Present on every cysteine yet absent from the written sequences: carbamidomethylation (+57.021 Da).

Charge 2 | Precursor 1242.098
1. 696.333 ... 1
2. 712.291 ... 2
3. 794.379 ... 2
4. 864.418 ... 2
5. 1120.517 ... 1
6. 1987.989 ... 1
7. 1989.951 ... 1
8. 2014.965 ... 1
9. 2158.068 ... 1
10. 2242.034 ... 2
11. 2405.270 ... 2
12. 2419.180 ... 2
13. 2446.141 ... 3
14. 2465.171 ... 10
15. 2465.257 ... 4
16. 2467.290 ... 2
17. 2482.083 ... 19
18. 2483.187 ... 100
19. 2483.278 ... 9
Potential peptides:
1. QLGGNATAGLEASM[+15.9949]STLAGNFDSVR | weak
Assignments: prec = 2483.187 | y7 = 794.379 | y23 = 2242.034 | b21-H2O = 1989.951 | b8-NH3 = 696.333

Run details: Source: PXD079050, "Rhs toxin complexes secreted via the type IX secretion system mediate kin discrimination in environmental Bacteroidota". Origin (species): Chryseobacterium nematophagum. Enzymatic digestion was performed using trypsin. Instrument for these spectra: timsTOF HT.